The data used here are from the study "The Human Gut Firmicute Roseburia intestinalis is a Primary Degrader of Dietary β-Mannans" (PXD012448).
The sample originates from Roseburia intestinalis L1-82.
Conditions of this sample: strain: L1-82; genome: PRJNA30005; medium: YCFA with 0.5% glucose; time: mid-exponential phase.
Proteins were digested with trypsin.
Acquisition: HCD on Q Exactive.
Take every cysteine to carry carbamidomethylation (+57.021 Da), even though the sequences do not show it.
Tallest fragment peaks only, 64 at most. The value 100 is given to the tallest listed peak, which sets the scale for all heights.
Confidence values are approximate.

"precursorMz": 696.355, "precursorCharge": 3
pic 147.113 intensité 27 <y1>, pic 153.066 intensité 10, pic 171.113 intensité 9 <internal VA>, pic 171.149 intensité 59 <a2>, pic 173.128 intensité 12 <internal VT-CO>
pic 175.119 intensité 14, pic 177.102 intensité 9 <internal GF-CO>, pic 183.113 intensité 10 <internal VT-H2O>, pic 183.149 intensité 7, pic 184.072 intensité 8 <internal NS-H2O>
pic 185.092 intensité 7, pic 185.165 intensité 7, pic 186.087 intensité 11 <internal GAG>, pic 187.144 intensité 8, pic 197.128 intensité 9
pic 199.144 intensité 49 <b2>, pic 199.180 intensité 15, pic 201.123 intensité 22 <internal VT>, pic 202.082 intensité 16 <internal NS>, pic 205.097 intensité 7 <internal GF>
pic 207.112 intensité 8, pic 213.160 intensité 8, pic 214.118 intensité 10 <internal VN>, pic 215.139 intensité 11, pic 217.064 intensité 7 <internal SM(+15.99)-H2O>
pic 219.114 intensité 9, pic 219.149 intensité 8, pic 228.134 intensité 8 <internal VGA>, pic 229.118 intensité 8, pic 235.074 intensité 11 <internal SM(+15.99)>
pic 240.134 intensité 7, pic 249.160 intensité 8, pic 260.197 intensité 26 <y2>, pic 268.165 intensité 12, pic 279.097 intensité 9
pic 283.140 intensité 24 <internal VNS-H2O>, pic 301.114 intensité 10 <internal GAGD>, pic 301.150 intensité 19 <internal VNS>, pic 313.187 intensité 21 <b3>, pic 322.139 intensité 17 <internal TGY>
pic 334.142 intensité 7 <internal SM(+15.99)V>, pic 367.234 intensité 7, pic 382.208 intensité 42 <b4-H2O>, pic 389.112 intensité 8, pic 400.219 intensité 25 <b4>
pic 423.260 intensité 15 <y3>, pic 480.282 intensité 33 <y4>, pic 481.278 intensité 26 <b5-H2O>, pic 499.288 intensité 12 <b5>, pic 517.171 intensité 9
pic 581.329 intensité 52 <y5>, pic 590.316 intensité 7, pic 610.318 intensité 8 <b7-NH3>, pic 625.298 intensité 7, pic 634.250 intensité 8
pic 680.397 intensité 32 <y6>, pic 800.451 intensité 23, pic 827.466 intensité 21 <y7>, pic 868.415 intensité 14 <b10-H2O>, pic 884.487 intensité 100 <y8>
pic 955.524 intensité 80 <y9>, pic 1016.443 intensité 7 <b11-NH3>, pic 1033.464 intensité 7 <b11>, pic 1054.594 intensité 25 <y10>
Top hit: VVNSVGAGDSM(+15.99)VAGFVTGYLK
Confidence: 99%
PTMs: oxidation on M11; Elemental formula: C92H147N23O30S; Monoisotopic mass: 2086.0405 Da; Bond coverage: 14 of 20; Precursor neutral mass: 2086.043 Da